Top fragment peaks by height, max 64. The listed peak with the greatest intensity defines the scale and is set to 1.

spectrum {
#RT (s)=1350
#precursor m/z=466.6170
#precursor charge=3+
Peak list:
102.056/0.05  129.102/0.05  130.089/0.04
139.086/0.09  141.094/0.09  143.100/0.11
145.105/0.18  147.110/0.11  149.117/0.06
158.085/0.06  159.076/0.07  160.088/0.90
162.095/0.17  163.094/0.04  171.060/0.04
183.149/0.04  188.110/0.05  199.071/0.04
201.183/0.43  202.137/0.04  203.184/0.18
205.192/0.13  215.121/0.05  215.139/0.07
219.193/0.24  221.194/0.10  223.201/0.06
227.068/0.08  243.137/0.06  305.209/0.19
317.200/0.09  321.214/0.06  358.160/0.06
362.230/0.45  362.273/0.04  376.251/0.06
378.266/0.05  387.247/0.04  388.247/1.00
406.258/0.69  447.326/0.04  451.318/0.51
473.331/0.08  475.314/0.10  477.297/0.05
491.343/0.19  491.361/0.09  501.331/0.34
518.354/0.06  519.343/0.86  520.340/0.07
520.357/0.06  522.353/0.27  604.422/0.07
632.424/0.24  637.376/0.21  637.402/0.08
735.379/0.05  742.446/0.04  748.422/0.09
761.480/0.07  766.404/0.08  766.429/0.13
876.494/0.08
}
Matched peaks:
| m/z | ion |
|---|---|
| 102.056 | imm. E |
| 305.209 | cleaved tag |
| 358.160 | int IED |
| 378.266 | a1 |
| 406.258 | b1 |
| 451.318 | y1 |
| 491.343 | a2 |
| 501.331 | b2-H2O |
| 519.343 | b2 |
| 522.353 | y2 |
| 604.422 | a3 |
| 632.424 | b3 |
| 637.376 | y3 |
| 766.429 | y4 |
| 876.494 | b5 |
Peptide matches:
  (itraq8)-TIIEDAK(itraq8) | 0.99
Theoretical neutral mass: 1396.8387 Da; Matched intensity: 38%; Bonds covered: 6 of 6; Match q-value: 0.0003; Source protein: MICOS complex subunit Mic60 (Immt, Q8CAQ8); Residues: 306-312; Organism: Mus musculus; Observed mass: 1396.829 Da

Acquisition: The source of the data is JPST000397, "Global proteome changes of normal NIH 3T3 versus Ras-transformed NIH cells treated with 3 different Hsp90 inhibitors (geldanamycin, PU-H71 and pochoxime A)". The sample was obtained from Mus musculus. The sample: material: cultured fibroblast cells; time: 24 h treatment; medium: DMEM with 10% fetal bovine serum; mixed in run: normal NIH-3T3 and Ras-transformed NIH-3T3 cells treated with vehicle (DMSO), geldanamycin, PU-H71 or pochoxime A. Proteolysis was carried out with trypsin. Instrument: TripleTOF 5600.